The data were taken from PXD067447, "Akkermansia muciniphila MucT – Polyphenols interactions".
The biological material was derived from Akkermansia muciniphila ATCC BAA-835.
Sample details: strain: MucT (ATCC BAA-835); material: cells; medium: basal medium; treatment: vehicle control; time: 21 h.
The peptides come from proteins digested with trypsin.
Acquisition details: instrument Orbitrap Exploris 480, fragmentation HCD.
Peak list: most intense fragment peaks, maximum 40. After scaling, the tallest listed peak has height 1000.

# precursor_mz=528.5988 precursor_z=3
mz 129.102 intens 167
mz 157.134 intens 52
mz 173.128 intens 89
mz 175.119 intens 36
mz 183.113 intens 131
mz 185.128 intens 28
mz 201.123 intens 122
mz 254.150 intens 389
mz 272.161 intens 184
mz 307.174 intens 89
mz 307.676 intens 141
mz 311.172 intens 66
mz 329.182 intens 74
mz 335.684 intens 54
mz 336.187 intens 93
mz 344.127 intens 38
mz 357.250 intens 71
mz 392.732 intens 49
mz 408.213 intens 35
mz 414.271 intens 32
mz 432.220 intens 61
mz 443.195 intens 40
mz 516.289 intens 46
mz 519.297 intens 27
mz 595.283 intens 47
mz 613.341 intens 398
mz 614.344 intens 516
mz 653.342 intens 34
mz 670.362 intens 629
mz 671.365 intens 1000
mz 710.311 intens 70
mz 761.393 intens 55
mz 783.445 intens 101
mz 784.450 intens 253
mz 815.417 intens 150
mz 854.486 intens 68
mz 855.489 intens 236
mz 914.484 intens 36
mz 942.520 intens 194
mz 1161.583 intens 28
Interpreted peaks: {"175.119": "y1", "432.220": "y4", "595.283": "y5", "710.311": "y6", "761.393": "b8", "1161.583": "y11"}
Peptide call: TSPHPALGIDYGEAR
ID confidence: 90%
Modified residues: none; Calculated monoisotopic mass: 1582.7740 Da; Explained intensity: 5%; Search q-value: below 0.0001; Protein: Putative pre-16S rRNA nuclease (Amuc_1191, B2URD1); Taxon: Akkermansia muciniphila; Residues whose order the peaks leave open: T1-H4, P5-G8, G12-A14
Likely co-fragmented peptide: LSALGPGGLNR (2+), giving b2 201.123, b3 272.161, y5 516.289, y6 613.341, y7 670.362, y8 783.445, y9 854.486